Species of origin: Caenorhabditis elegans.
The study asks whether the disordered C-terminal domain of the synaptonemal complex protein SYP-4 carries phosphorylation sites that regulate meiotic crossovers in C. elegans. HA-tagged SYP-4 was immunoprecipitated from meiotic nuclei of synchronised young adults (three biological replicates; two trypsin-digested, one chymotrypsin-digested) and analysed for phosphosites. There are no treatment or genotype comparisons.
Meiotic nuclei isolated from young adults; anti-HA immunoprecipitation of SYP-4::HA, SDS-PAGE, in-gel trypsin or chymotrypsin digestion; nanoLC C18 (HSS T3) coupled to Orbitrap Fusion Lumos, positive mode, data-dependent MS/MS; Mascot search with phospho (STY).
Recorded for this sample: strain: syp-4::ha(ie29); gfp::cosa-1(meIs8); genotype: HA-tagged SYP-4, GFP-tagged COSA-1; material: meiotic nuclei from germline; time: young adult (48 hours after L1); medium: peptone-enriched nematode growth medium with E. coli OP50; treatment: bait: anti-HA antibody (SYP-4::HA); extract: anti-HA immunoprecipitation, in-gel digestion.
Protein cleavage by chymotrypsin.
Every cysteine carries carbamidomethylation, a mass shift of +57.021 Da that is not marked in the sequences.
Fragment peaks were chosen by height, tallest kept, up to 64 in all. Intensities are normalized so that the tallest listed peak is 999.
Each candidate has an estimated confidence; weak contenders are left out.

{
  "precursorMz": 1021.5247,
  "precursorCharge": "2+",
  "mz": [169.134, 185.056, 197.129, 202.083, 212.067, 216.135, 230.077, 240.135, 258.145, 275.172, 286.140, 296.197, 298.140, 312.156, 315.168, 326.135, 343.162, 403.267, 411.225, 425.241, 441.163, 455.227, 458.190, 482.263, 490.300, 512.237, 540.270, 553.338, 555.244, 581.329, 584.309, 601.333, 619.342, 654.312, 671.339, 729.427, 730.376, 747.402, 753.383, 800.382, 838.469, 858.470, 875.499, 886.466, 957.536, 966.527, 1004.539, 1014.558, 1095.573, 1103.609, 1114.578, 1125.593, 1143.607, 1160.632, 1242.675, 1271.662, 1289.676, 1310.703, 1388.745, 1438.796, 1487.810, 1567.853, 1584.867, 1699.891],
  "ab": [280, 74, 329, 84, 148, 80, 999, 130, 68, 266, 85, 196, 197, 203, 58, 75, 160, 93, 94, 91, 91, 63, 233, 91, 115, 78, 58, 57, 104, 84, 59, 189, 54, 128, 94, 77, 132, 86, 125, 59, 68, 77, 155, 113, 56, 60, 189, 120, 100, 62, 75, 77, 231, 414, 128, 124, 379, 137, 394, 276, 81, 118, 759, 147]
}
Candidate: DNIDPVVEGVEKQESKKQ [firm]
Chemical formula: C86H144N24O33
Mass error: +1.0 ppm
Intensity explained: 77%
Backbone bonds with an ion: 15 of 17
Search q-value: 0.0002
Protein: F-ATPase gamma subunit (CELE_Y69A2AR.18, Q95XJ0)
Residues: 78-95
Protein's organism: Caenorhabditis elegans
Observed mass: 2041.035 Da
Order taken from the database: D1-N2, K17-Q18
Annotation: 169.134 -> int PV-CO, 197.129 -> int PV, 202.083 -> a2+, 212.067 -> b2-H2O+, 216.135 -> int SK, 230.077 -> b2+, 258.145 -> y2-NH3+, 275.172 -> y2+, 286.140 -> int VEG, 296.197 -> int PVV, 312.156 -> int DPV, 315.168 -> a3+, 326.135 -> b3-NH3+, 343.162 -> b3+, 403.267 -> y3+, 411.225 -> int DPVV, 425.241 -> int IDPV, 441.163 -> b4-NH3+, 458.190 -> b4+, 482.263 -> int PVVEG, 490.300 -> y4+, 555.244 -> b5+, 581.329 -> int PVVEGV, 601.333 -> y5-H2O+, 619.342 -> y5+, 654.312 -> b6+, 730.376 -> y6-NH3+, 747.402 -> y6+, 753.383 -> b7+, 858.470 -> y7-NH3+, 875.499 -> y7+, 1004.539 -> y8+, 1103.609 -> y9+, 1143.607 -> y10-NH3+, 1160.632 -> y10+, 1271.662 -> y11-H2O+, 1289.676 -> y11+, 1388.745 -> y12+, 1487.810 -> y13+, 1584.867 -> y14+, 1699.891 -> y15+